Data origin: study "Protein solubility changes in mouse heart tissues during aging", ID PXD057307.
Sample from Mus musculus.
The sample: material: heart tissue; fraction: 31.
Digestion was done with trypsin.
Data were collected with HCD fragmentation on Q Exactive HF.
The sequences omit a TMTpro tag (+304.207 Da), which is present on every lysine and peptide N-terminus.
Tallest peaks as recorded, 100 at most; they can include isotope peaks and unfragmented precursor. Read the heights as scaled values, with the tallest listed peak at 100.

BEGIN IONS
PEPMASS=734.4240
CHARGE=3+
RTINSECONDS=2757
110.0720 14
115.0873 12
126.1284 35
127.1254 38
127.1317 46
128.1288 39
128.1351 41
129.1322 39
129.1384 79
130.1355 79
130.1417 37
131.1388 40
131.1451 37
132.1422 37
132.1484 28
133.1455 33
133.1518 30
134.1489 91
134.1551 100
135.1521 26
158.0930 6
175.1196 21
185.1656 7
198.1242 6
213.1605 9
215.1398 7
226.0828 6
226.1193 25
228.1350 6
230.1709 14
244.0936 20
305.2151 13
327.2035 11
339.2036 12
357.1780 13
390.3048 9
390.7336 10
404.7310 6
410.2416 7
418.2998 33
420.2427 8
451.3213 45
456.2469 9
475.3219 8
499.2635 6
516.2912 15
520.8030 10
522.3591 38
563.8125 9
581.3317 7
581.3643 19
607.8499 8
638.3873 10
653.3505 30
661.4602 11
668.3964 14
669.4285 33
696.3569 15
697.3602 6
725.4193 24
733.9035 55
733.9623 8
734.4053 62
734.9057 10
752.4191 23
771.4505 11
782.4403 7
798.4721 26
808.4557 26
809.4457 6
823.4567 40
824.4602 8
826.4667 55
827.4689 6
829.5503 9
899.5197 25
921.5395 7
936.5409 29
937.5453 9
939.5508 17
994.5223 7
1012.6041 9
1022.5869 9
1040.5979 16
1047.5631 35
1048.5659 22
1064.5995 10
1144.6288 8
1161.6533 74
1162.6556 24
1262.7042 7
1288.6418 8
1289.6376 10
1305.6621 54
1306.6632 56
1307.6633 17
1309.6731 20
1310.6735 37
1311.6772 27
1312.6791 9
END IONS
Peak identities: 110.0720 Imm-H, 126.1284 tag reporter, 127.1254 tag reporter, 127.1317 tag reporter, 128.1288 tag reporter, 128.1351 tag reporter, 129.1322 tag reporter, 129.1384 tag reporter, 130.1355 tag reporter, 130.1417 tag reporter, 131.1388 tag reporter, 131.1451 tag reporter, 132.1422 tag reporter, 132.1484 tag reporter, 133.1455 tag reporter, 133.1518 tag reporter, 134.1489 tag reporter, 134.1551 tag reporter, 135.1521 tag reporter, 158.0930 y1-NH3, 175.1196 y1, 198.1242 internal PQ-CO, 215.1398 internal TL, 226.1193 internal PQ, 228.1350 internal NI, 305.2151 cleaved tag, 339.2036 internal PQL, 390.3048 a1, 410.2416 internal PQLA, 418.2998 b1, 499.2635 y4-NH3, 516.2912 y4, 581.3317 y10++, 581.3643 b2, 653.3505 y5, 668.3964 b3, 725.4193 b4, 752.4191 y6, 798.4721 a5, 808.4557 b5-H2O, 823.4567 y7, 824.4602 y7 13C, 826.4667 b5, 827.4689 b5 13C, 921.5395 b6-H2O, 936.5409 y8, 937.5453 y8 13C, 939.5508 b6, 1012.6041 a7, 1022.5869 b7-H2O, 1040.5979 b7, 1064.5995 y9, 1144.6288 y10-NH3, 1161.6533 y10, 1162.6556 y10 13C, 1262.7042 y11
Sequences that fit:
1) IYSGTLTPQLAVHNINR	0.99
Chemical formula: C92[13C]7H162N26[15N]2O28
Precursor error: +9.7 ppm
Share of listed intensity explained: 65%
Cleavages seen: 14 of 16
Protein: Ribosome-releasing factor 2, mitochondrial (Gfm2, Q8R2Q4)
Organism: Mus musculus
Residues whose order the peaks leave open: N14-N16
Probable second peptide in the scan: DFELNALNAR (2+), giving 696.3569 b3, 771.4505 y7, 994.5223 b6, 1047.5631 y9